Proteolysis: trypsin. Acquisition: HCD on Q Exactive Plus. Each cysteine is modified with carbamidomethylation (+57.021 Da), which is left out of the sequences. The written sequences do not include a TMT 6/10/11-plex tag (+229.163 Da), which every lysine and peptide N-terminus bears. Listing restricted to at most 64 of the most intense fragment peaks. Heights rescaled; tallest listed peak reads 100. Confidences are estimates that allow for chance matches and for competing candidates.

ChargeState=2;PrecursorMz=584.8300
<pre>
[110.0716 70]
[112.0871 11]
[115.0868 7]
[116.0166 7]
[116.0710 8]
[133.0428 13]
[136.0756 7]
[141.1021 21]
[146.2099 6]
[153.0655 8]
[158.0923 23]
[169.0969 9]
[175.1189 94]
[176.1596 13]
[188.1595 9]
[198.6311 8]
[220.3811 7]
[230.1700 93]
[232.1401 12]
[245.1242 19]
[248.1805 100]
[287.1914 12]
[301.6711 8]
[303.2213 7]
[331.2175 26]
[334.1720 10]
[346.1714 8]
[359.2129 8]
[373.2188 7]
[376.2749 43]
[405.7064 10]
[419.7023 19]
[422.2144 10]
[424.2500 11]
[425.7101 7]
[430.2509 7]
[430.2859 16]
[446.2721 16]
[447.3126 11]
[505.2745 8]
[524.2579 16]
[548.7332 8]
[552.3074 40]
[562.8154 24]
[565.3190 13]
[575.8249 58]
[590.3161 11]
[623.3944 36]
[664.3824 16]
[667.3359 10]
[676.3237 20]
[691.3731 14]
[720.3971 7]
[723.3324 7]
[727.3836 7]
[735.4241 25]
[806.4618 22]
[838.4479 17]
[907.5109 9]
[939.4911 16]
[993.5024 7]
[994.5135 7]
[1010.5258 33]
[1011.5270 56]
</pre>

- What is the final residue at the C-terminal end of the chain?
  That is arginine (R).

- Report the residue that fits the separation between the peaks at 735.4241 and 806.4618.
  Subtraction gives 71.0377, which matches the residue mass of alanine (A) (71.0371).

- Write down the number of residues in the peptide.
  Residue count: 9.

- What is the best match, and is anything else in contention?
  TFSVAATSR
Reliability: almost certain, 99%

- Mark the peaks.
  175.1189 y1 | 230.1700 whole tag | 575.8249 prec-H2O++ | 331.2175 b1 | 735.4241 b5 | 158.0923 y1-NH3 | 806.4618 b6 | 245.1242 y2-NH3 | 838.4479 y8 | 664.3824 b4 | 691.3731 y7 | 565.3190 b3 | 112.0871 imm R-NH3 | 907.5109 b7 | 346.1714 y3-NH3 | 505.2745 y5 | 303.2213 a1

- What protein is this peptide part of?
  Phosphoenolpyruvate synthase (E8L03_12545, A0ABX6NI22), residues 711 to 719; the same sequence is also encoded elsewhere (other genes: 1).

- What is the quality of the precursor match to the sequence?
  Theoretical m/z 584.8298; mass error +0.3 ppm.